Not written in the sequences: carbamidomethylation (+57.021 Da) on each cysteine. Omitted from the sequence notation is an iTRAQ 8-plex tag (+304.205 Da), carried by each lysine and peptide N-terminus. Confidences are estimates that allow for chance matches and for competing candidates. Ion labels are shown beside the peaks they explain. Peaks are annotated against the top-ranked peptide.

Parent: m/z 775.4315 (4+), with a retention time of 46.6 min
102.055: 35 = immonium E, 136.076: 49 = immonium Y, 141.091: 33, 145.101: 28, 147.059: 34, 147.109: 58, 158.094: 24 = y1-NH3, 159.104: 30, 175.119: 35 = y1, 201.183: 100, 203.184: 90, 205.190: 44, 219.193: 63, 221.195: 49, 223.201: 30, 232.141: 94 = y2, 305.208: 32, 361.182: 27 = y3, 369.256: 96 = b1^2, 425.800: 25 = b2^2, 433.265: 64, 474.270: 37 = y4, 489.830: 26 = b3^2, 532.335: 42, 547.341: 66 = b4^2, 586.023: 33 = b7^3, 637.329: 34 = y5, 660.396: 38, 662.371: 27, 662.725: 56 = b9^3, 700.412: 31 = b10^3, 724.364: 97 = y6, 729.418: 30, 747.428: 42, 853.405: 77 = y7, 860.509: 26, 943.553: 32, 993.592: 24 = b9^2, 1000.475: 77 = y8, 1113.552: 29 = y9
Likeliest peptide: KLQDKTETELFESYIEGR [0.99]
Modified residues: only the fixed ones | Formula: C117[13C]21H224N33[15N]3O43 | Calculated monoisotopic mass: 3097.7064 Da | Error: -3.1 ppm | Intensity explained: 52% | Backbone bonds with an ion: 14 of 17 | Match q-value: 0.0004 | Protein: Prothrombin (F2, A0A452FX21) | Residues: 347-364 | Protein's organism: Capra hircus | Observed mass: 3097.697 Da | Residues whose order the peaks leave open: K5-E7, T8-E9

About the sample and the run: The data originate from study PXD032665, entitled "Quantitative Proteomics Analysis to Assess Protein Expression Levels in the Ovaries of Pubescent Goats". In terms of species, the sample is from Capra hircus. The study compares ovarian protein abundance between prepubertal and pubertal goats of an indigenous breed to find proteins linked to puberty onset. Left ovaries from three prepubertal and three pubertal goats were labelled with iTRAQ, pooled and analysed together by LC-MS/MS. The sample: strain: Anhui white goat; material: ovary; itraq mix: prepubertal and pubertal ovaries. The proteins were cleaved with trypsin. Run on Q Exactive HF.